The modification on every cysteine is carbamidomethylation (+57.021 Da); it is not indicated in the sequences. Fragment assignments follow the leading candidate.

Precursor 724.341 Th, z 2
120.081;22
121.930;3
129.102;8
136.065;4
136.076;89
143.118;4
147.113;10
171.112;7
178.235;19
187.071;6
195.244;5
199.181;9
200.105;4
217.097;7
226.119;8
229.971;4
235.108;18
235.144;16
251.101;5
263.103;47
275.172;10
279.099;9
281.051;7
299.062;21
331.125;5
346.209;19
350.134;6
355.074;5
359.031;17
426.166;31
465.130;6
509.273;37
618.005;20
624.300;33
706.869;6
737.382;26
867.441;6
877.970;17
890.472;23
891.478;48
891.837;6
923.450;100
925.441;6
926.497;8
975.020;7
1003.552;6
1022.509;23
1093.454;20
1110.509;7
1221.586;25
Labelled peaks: y(1) +K at 147.113 | y(2) +Q at 275.172 | y(3) +A at 346.209 | y(4) +Y at 509.273 | y(5) +N(+0.98) at 624.300 | y(6) +L at 737.382 | y(8) +GE at 923.450 | y(9) +V at 1022.509 | b(2) +FD at 263.103 | b(3) +Y at 426.166 | y(1)-H2O at 129.102 | a(2) at 235.108 | GE internal at 187.071 | AQ internal at 200.105 | DY-CO internal at 251.101 | DY internal at 279.099 | N(+0.98)YA internal at 350.134 | Imm-F at 120.081 | Imm-Y at 136.076
Matches:
#1 FDYVGELN(+0.98)YAQK, probability 0.99
Mods: deamidation on N8
Calculated monoisotopic mass: 1446.6667 Da
Share of listed intensity explained: 59%
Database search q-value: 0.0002
From protein: Juvenile hormone esterase-like isoform X1 (LOC113498447, A0A7E5W0T6)
Measured neutral mass: 1446.667 Da
Residues the ladder does not order: F1-D2, G5-E6

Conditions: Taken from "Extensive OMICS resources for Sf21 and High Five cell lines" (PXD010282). The study covers Spodoptera frugiperda and Trichoplusia ni. Sample conditions: strain: High Five; material: cells; extract: tryptic peptides, high pH reversed-phase prefractionated; method: MaxQuant Andromeda peak list, HCD FTMS. The proteins had been digested by trypsin. Peaks come from MaxQuant's processed lists, in which most multiply charged fragments are given as 1+.